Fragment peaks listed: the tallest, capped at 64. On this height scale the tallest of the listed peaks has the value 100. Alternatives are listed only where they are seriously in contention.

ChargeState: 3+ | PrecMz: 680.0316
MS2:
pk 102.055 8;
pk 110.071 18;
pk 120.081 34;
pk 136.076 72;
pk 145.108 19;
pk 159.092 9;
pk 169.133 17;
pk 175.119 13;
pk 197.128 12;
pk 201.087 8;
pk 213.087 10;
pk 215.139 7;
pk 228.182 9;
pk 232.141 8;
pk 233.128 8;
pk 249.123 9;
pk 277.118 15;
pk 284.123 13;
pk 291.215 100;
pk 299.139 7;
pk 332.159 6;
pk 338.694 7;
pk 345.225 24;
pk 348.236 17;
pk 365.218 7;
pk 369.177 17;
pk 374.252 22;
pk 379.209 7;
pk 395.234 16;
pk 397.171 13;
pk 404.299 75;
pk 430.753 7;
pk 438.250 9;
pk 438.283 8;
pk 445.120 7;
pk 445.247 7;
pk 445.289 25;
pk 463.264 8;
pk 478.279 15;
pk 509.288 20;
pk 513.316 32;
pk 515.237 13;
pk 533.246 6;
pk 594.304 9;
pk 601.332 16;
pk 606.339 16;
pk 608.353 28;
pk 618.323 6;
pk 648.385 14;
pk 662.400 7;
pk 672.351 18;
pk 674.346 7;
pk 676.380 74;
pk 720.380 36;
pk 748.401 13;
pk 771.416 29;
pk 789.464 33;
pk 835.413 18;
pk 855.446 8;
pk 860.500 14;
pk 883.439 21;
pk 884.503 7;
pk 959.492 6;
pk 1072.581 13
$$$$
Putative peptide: [iTRAQ4plex]-SIPAYLAETLYYAM[Oxidation]K[iTRAQ4plex] (almost certain, 99%)
Mods: an iTRAQ 4-plex tag on the N-terminus, oxidation on M14 and an iTRAQ 4-plex tag on K15
Error: -0.3 ppm
Intensity explained: 52%
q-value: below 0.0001
From protein: Annexin A5 (Anxa5, P48036)
Residues: 244-258
Taxon: Mus musculus
Observed mass: 2037.073 Da
Order not fixed by the main ion series: P3-A4, E8-L10
Assignments:
immonium E	102.055
immonium Y	136.076
intact tag	145.108
b1	232.141
y1	291.215
int(PAY)	332.159
b2	345.225
y2-CH4SO	374.252
y2	438.250
int(IPAY)	445.247
y3-CH4SO	445.289
y3	509.288
b4	513.316
y4-CH4SO	608.353
a5	648.385
y4	672.351
b5	676.380
y5-CH4SO	771.416
b6	789.464
y5	835.413
b7	860.500
y6-CH4SO	884.503
b9-H2O	1072.581

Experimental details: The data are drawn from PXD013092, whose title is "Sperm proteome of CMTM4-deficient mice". The sample is from Mus musculus. Sample conditions: material: sperm; itraq mix: Cmtm4 knockout and wild type. The peptides come from proteins digested with trypsin. Instrument of acquisition: Q Exactive.